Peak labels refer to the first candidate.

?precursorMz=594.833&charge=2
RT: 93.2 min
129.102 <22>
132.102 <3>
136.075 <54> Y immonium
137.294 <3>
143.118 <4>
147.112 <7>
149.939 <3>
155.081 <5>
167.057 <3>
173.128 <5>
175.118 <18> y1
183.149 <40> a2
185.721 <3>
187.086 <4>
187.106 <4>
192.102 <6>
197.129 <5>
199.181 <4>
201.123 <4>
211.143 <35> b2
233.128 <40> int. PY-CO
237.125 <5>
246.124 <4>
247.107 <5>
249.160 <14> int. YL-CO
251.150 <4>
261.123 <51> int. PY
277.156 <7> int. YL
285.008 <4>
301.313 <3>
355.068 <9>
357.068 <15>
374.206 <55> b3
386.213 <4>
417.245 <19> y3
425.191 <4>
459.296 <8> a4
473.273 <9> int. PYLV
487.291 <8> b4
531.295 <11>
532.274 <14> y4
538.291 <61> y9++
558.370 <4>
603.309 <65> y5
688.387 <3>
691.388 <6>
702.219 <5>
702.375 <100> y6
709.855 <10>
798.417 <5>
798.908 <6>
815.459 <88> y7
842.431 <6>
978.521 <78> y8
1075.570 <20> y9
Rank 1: LPYLVADLER
Match confidence: high
Mods: none
Molecular formula: C55H89N13O16
Intensity explained: 80%
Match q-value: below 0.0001
Measured neutral mass: 1187.651 Da
Order not shown by the fragments: L8-E9

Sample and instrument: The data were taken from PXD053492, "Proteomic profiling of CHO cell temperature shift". Organism of origin: Cricetulus griseus. Cells were lysed in RIPA buffer with sonication, then digested with trypsin by semi-automated SP3. Peptides were separated by nano C18 reversed-phase LC with a 150 min gradient and analysed by Orbitrap DDA (top 20 HCD) in positive mode. The sample: strain: CHO-K1 (monoclonal antibody producing); material: cells; medium: SFM-II; treatment: temperature shift to 31 °C. Digestion was done with trypsin. Instrument and fragmentation method: Orbitrap Eclipse, HCD.